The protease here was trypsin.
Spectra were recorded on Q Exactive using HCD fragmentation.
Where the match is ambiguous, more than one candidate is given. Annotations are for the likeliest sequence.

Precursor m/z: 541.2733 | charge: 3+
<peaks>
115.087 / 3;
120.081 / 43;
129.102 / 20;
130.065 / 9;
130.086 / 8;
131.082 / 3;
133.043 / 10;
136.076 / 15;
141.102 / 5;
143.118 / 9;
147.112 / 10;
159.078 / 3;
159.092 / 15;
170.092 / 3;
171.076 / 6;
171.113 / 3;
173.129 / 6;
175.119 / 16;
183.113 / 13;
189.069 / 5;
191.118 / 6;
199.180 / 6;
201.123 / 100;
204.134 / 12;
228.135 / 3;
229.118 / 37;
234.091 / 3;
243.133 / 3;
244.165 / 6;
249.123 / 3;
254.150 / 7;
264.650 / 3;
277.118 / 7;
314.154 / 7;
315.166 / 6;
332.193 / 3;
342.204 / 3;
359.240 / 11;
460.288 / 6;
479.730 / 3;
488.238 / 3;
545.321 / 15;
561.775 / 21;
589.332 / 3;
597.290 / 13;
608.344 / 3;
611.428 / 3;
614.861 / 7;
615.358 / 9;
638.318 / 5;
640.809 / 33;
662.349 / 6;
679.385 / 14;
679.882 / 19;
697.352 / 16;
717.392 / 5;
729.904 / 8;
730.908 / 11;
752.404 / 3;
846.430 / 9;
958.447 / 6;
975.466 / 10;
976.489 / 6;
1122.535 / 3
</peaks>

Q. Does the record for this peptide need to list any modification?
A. No.

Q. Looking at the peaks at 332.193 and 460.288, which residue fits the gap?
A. The gap equals 128.095 and corresponds to lysine (K), which has a residue mass of 128.095.

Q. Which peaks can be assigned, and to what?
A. 147.112: y1+ | 204.134: y2+ | 332.193: y3+ | 460.288: y4+ | 589.332: y5+ | 717.392: y6+ | 846.430: y7+ | 975.466: y8+ | 488.238: y8++ | 1122.535: y9+ | 561.775: y9++ | 597.290: y10++ | 640.809: y11++ | 697.352: y12++ | 229.118: b2+ | 342.204: b3+ | 129.102: y1-H2O+ | 130.086: y1-NH3+ | 315.166: y3-NH3+ | 958.447: y8-NH3+ | 479.730: y8-NH3++ | 201.123: a2+ | 131.082: int(SA-CO) | 159.078: int(SA) | 249.123: int(FE-CO) | 277.118: int(FE) | 120.081: immonium F

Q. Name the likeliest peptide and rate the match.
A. DLLSAFEEQEKQGK
Reliability: secure, 99%

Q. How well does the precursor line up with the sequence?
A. Compared with the calculated m/z (541.2738), the error amounts to -0.9 ppm.

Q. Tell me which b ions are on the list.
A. b2 and b3.

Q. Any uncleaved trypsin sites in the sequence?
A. The peptide has 1, after K11.